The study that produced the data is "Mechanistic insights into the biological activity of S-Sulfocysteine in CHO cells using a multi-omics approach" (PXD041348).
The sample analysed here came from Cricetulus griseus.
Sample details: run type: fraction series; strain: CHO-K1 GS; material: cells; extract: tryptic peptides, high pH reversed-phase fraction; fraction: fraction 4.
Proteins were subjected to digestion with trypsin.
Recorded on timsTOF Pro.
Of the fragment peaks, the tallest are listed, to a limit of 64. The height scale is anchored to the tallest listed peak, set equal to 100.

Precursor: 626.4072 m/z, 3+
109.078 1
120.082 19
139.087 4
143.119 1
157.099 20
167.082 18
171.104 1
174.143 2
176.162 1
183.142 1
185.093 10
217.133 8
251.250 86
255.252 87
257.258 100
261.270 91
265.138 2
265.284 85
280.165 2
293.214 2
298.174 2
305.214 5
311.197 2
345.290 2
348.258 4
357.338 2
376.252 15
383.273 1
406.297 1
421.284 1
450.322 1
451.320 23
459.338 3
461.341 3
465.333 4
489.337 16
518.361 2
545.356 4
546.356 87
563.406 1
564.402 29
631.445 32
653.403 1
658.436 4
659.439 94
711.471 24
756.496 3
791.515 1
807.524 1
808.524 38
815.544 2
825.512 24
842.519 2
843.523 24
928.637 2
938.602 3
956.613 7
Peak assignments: 451.320 [y1] | 564.402 [y2] | 711.471 [y3] | 808.524 [y4] | 376.252 [b1] | 489.337 [b2] | 546.356 [b3] | 659.439 [b4] | 756.496 [b5] | 843.523 [b6] | 956.613 [b7] | 825.512 [b6-H2O] | 938.602 [b7-H2O] | 348.258 [a1] | 461.341 [a2] | 518.361 [a3] | 631.445 [a4] | 167.082 [PS-H2O internal] | 185.093 [PS internal] | 280.165 [IPS-H2O internal] | 298.174 [IPS internal] | 120.082 [imm(F)] | 305.214 [whole tag]
Proposed peptide: (+304.21)-ALGIPSLLPFLK(+304.21)
P(correct): 0.99
Chemical formula: C79[13C]14H155N15[15N]4O20
Calculated monoisotopic mass: 1876.2047 Da
Share of listed intensity explained: 48%
Bond coverage: 11 of 11
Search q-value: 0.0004
Protein's organism: Cricetulus griseus
Measured neutral mass: 1876.200 Da
Specificity: one end was not made by the enzyme